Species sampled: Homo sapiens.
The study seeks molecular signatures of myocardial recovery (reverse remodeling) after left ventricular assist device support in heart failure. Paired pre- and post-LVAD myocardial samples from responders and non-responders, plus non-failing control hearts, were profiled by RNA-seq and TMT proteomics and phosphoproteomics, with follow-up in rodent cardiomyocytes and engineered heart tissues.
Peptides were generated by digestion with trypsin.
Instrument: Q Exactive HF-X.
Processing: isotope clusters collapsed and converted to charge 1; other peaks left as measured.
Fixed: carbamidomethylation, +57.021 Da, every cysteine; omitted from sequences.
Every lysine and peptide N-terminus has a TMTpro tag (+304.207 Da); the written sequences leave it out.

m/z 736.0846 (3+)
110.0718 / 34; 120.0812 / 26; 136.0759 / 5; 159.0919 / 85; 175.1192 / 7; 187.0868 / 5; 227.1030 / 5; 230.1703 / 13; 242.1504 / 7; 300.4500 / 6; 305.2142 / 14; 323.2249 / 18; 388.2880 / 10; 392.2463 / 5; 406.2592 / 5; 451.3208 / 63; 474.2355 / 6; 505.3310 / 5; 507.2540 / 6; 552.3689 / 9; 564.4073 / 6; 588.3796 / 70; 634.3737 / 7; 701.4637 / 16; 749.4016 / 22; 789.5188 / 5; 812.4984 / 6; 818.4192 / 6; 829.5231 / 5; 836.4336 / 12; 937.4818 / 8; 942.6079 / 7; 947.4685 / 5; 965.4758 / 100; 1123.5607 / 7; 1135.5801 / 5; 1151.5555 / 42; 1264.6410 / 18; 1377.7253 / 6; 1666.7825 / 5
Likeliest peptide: SLEDSEWLIQIHK
Match confidence: very strong, 99%
Modified residues: only the fixed ones
Precursor error: +1.3 ppm
Bonds covered: 12 of 12
Source protein: Myotubularin-related protein 5 (SBF1, O95248)
Organism: Homo sapiens
Observed mass: 2205.232 Da
Order not shown by the fragments: none
Marked peaks:
ion	m/z
imm. H	110.0718
imm. W	159.0919
IQ internal	242.1504
intact tag	305.2142
b1	392.2463
y1	451.3208
b2	505.3310
y2	588.3796
b3	634.3737
y3	701.4637
b4	749.4016
y4-NH3	812.4984
b5-H2O	818.4192
y4	829.5231
b5	836.4336
a6	937.4818
y5	942.6079
b6-H2O	947.4685
b6	965.4758
a7	1123.5607
b7	1151.5555
b8	1264.6410
b9	1377.7253